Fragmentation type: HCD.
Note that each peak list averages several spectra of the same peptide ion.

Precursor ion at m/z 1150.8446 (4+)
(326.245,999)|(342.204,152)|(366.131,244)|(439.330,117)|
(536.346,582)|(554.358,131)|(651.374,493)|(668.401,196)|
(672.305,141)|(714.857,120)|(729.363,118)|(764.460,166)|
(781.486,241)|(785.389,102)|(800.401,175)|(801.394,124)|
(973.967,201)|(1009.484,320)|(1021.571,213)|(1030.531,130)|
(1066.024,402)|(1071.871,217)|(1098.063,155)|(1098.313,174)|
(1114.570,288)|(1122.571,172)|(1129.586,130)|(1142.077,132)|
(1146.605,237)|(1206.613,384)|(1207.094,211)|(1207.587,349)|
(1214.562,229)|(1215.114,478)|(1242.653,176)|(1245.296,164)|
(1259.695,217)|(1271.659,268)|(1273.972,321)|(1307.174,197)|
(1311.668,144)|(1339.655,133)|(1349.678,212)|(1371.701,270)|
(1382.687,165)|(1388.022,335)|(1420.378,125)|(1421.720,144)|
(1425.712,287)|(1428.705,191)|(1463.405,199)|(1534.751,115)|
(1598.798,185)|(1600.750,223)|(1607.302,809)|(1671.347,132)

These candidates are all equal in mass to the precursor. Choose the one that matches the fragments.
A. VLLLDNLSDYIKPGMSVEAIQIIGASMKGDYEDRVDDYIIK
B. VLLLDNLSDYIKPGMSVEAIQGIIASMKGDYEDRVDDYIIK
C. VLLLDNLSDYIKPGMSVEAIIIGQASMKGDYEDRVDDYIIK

It is B, VLLLDNLSDYIKPGMSVEAIQGIIASMKGDYEDRVDDYIIK. The b and y ions that match come to 30 for A, 32 for B and 30 for C.

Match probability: 0.99
Annotated peaks: 326.245 b3, 342.204 int. LLD, 366.131 int. SDY, 439.330 b4, 536.346 y4, 554.358 b5, 651.374 y5, 668.401 b6, 714.857 y11++, 764.460 b7-NH3, 781.486 b7, 973.967 y16++, 1009.484 y17++, 1021.571 y8, 1066.024 y18++, 1071.871 y29+++, 1114.570 y30+++, 1122.571 y19++, 1129.586 b10-NH3, 1146.605 b10, 1206.613 y32+++, 1215.114 y21++, 1259.695 b11, 1271.659 y22++, 1273.972 y34+++, 1307.174 y23++, 1311.668 y35+++, 1349.678 y36+++, 1371.701 y24++, 1388.022 y37+++, 1425.712 y38+++, 1428.705 y11, 1463.405 y39+++, 1598.798 y29-NH3++, 1600.750 y13, 1607.302 y29++, 1671.347 y30++